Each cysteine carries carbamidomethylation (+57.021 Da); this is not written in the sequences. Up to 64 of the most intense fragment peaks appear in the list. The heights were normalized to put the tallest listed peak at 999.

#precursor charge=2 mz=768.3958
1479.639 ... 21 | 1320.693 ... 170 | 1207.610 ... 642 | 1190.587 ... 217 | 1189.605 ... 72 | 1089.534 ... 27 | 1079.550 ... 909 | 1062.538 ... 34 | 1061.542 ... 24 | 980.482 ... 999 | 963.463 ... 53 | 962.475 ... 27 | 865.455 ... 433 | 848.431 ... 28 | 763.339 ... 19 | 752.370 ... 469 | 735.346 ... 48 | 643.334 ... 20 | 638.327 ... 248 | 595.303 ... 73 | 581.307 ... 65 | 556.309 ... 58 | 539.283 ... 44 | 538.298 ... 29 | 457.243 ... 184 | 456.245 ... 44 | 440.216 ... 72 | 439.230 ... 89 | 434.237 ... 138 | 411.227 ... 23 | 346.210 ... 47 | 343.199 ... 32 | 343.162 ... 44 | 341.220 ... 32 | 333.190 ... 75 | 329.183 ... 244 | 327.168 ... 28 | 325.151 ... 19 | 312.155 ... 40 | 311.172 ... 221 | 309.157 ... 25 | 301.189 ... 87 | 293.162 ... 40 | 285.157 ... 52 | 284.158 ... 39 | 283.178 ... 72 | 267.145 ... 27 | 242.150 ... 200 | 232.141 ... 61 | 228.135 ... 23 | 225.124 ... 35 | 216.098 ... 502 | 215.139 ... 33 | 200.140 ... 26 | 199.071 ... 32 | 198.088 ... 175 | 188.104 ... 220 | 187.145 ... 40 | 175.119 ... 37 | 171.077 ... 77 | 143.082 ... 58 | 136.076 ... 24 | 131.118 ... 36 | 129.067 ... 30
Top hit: NTLQVDINGFTTGR (0.99)
Mods: none; Chemical formula: C65H106N20O23; Monoisotopic mass: 1534.7740 Da; Mass error: +2.0 ppm; Species: Homo sapiens
Ions assigned: 175.119 (y1) | 232.141 (y2) | 333.190 (y3) | 434.237 (y4) | 581.307 (y5) | 638.327 (y6) | 752.370 (y7) | 865.455 (y8) | 980.482 (y9) | 1079.550 (y10) | 1207.610 (y11) | 1320.693 (y12) | 216.098 (b2) | 329.183 (b3) | 457.243 (b4) | 556.309 (b5) | 735.346 (y7-17) | 848.431 (y8-17) | 962.475 (y9-18) | 963.463 (y9-17) | 1061.542 (y10-18) | 1189.605 (y11-18) | 1190.587 (y11-17) | 595.303 (y11-18^2) | 198.088 (b2-18) | 199.071 (b2-17) | 311.172 (b3-18) | 312.155 (b3-17) | 439.230 (b4-18) | 440.216 (b4-17) | 538.298 (b5-18) | 539.283 (b5-17) | 188.104 (a2) | 301.189 (a3) | 187.145 (int TL-28) | 200.140 (int QV-28) | 215.139 (int TL) | 228.135 (int QV) | 242.150 (int LQ) | 285.157 (int ING) | 341.220 (int LQV) | 343.162 (int QVD) | 343.199 (int TLQ) | 456.245 (int LQVD)

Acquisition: Sample source (organism): Homo sapiens. Ion dissociation was performed by HCD.